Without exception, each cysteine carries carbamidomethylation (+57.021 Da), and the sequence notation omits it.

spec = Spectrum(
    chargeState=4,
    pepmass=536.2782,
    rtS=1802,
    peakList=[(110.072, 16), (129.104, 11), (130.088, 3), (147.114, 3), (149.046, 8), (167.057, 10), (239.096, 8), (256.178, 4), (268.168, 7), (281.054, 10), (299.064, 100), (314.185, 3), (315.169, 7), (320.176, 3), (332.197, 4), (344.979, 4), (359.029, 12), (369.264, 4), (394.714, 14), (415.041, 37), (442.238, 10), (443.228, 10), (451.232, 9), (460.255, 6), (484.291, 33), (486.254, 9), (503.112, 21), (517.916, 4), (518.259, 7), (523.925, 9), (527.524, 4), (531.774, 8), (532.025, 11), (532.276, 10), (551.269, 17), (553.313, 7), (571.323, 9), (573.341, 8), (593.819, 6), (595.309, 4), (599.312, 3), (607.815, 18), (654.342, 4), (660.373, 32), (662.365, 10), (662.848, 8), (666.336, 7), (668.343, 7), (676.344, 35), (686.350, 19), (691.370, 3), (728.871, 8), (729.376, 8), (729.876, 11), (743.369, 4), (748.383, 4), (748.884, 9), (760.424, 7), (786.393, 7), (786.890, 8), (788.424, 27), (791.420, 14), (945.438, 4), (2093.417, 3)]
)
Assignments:
y1 147.11
y3 332.20
y4 460.26
y5 573.34
y6 660.37
y7 791.42
y13 2+ 728.87
y13 3+ 486.25
y14 2+ 786.39
b2 256.18
b3 369.26
b4 484.29
b5 571.32
b6 686.35
b7 743.37
b9 945.44
b10 2+ 551.27
b11 2+ 607.82
b12 2+ 676.34
b12 3+ 451.23
b14 3+ 523.93
y1-H2O 129.10
y1-NH3 130.09
y3-H2O 314.19
y3-NH3 315.17
y4-NH3 443.23
y12-H2O 2+ 691.37
b5-H2O 553.31
b6-H2O 668.34
b11-NH3 2+ 599.31
prec-H2O 4+ 531.77
prec-NH3 4+ 532.03
immonium H 110.07
prec-NH3 4+ iso1 532.28
y13 2+ iso1 729.38
y13 2+ iso2 729.88
y14 2+ iso1 786.89
Best candidate: RVLDSDGSDRLHMSLQQGK
Est. probability: 0.99
Explained intensity: 52%; Backbone bonds with an ion: 15 of 18; Protein match: BAR/IMD domain-containing adapter protein 2 (BAIAP2, Q9UQB8); Observed mass: 2141.084 Da; Order not fixed by the main ion series: R1-V2, S8-D9, Q17-G18

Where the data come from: The sample was sourced from Homo sapiens. Fragmented by HCD.